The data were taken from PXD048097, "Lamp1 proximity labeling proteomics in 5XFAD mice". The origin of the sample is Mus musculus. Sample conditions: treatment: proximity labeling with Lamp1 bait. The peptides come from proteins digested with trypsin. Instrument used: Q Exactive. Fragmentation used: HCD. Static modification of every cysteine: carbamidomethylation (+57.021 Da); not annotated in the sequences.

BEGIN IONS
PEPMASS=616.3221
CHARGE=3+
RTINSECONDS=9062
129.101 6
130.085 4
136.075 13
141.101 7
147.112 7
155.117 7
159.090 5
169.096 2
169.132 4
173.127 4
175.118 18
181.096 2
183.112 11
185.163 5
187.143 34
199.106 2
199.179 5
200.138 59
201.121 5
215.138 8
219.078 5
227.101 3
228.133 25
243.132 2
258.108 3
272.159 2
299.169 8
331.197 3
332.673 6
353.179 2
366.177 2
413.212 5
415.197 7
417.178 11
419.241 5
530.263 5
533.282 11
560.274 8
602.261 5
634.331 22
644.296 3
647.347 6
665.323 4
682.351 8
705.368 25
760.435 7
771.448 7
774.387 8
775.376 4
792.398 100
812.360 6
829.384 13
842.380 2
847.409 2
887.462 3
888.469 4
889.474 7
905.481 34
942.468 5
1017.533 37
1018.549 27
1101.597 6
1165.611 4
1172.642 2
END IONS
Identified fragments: 175.118 y1 | 419.241 y3 | 533.282 y4 | 634.331 y5 | 705.368 y6 | 792.398 y7 | 905.481 y8 | 1165.611 y10 | 228.133 b2 | 299.169 b3 | 413.212 b4 | 682.351 b7 | 829.384 b8 | 942.468 b9 | 774.387 y7-H2O | 775.376 y7-NH3 | 1101.597 y10-CH4SO | 1172.642 y11-CH4SO | 665.323 b7-NH3 | 812.360 b8-NH3 | 200.138 a2 | 173.127 internal LS-CO | 181.096 internal PT-H2O | 183.112 internal LS-H2O | 199.106 internal PT | 201.121 internal LS | 219.078 internal AM(+15.99) | 272.159 internal LSA | 417.178 internal PTAM(+15.99) | 530.263 internal PTAM(+15.99)L
Best match: NIANPTAM(+15.99)LLSATNMLR, near certain, 99%
Molecular formula: C77H135N23O25S2
Precursor mass error: +0.2 ppm
Matched intensity: 63%
Bonds covered: 12 of 16
Organism: Mus musculus
Measured neutral mass: 1845.944 Da
Order not shown by the fragments: N1-I2, P5-A7, M15-L16